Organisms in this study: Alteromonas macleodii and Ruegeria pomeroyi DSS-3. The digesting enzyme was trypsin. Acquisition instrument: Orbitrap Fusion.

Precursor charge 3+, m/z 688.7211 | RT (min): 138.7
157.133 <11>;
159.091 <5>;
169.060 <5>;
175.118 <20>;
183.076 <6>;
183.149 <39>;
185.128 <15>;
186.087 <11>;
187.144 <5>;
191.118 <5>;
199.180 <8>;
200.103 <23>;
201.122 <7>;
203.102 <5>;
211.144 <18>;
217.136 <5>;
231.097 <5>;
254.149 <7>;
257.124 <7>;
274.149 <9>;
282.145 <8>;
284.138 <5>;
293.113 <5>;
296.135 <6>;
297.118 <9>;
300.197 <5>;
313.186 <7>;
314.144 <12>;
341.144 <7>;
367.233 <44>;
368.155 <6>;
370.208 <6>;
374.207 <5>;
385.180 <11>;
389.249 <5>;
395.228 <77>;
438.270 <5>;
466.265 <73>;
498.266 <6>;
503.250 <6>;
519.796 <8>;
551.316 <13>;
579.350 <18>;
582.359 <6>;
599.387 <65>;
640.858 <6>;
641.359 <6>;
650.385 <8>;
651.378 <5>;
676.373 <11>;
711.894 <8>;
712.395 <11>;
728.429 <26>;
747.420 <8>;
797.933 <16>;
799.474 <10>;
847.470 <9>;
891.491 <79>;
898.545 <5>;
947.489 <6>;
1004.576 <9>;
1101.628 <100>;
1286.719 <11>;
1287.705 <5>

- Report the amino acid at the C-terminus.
  Arginine, symbol R.

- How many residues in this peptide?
  19 residues.

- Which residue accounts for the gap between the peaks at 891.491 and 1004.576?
  The residue mass of leucine or isoleucine (L/I) is 113.084, which matches the gap of 113.085.

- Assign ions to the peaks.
  y(1) +R (175.118), y(3) +TL (389.249), y(5) +PL (599.387), y(5) 2+ (300.197), y(6) +E (728.429), y(7) +Y (891.491), y(8) +I (1004.576), y(9) +P (1101.628), y(9) 2+ (551.316), y(11) +GQ (1286.719), b(2) +(pyro)-QG (169.060), b(3) +L (282.145), b(4) +L (395.228), b(5) +A (466.265), b(6) +L (579.350), b(7) +A (650.385), y(5)-NH3 (582.359), a(3) (254.149), a(4) (367.233), a(5) (438.270), LA-CO internal (157.133), PI-CO internal (183.149), LA internal (185.128), QG internal (186.087), AQ internal (200.103), PI internal (211.144), AQG internal (257.124), YE internal (293.113), LAQ internal (313.186), QGQ internal (314.144), LAQG internal (370.208), PIY internal (374.207), AQGQ internal (385.180), PIYE internal (503.250)

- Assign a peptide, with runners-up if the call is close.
  1. (pyro)-QGLLALAQGQPIYEPLTLR (prob. 99%)

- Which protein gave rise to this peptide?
  Manganese ABC transporter, permease protein (sitC, Q5LN48, Ruegeria pomeroyi), residues 305 to 323.

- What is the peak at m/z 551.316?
  m/z 551.316 = y(9) 2+; the last 9 residues (PIYEPLTLR), charge 2+.

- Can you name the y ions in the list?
  y1, y3, y5, y6, y7, y8, y9 and y11.